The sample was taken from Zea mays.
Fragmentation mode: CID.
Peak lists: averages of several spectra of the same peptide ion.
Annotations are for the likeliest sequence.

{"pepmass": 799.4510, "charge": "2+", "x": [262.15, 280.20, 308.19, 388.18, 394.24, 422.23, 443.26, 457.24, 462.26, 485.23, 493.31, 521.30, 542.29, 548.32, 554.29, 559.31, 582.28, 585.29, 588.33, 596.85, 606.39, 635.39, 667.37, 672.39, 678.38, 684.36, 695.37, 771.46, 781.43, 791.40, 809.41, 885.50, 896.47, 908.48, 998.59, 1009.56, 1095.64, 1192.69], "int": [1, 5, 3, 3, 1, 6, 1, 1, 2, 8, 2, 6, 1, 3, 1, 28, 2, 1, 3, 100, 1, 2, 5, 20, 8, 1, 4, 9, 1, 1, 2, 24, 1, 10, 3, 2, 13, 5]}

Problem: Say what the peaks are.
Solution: {"262.15": "y(2) +SR", "462.26": "y(4) +SL", "559.31": "y(5) +P", "672.39": "y(6) +L", "771.46": "y(7) +V", "885.50": "y(8) +N", "443.26": "y(8)++", "998.59": "y(9) +I", "1095.64": "y(10) +P", "548.32": "y(10)++", "1192.69": "y(11) +P", "596.85": "y(11)++", "678.38": "y(12)++ +Y", "542.29": "y(5)-NH3", "588.33": "y(11)-NH3++", "388.18": "b(3)-H2O", "485.23": "b(4)-H2O", "582.28": "b(5)-H2O", "695.37": "b(6)-H2O", "809.41": "b(7)-H2O", "908.48": "b(8)-H2O", "308.19": "int. PPI", "422.23": "int. PPIN", "521.30": "int. PPINV"}

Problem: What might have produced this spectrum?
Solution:
1. EIYPPINVLPSLSR | very high, 99%

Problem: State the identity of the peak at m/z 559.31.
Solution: The ion y(5) accounts for m/z 559.31: the last 5 residues (PSLSR), charge 1+.